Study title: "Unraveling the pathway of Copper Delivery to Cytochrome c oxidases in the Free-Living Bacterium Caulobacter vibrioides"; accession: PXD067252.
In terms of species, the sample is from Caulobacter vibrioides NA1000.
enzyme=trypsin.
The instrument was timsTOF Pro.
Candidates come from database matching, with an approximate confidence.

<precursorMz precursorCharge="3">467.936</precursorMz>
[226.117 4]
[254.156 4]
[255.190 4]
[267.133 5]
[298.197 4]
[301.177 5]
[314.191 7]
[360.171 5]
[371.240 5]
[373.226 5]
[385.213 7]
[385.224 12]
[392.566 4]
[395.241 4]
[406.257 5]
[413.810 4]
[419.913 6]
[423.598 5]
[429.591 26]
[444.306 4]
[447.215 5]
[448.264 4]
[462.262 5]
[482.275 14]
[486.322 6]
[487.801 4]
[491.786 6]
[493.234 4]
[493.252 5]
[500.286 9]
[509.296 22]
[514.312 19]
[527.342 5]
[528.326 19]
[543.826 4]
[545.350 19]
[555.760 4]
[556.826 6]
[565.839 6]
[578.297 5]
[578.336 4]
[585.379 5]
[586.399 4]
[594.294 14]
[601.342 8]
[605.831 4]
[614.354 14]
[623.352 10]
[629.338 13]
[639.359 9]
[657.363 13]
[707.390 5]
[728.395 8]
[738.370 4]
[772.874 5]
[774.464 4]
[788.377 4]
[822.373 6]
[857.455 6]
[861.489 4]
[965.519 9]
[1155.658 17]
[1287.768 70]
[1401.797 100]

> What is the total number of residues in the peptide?
11 amino acid residues.

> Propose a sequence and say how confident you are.
DIRPFVETLRR, 0.99

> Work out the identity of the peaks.
ion	m/z
y3	444.31
y4	545.35
y8^2+	509.30
b3	385.22
b4	482.28
b5	629.34
b6	728.40
b7	857.46
b10^2+	614.35
y2-NH3	314.19
y4-H2O	527.34
y4-NH3	528.33
y5-NH3	657.36
y8-H2O^2+	500.29
y9-H2O	1155.66
y9-H2O^2+	578.34
b10-NH3^2+	605.83
precursor-NH3^3+	462.26
precursor	1401.80
internal TLR	371.24
internal IRPF	514.31

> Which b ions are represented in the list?
b3, b4, b5, b6, b7 and b10.

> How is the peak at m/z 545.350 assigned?
The annotation at m/z 545.350 is y4, which stands for the last 4 residues (TLRR), charge 1+.

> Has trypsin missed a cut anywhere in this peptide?
The number of missed sites is 1: after R10.

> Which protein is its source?
Glycosyltransferase family 99 protein WbsX (CCNA_00669, A0A0H3C4C1), residues 653 to 663.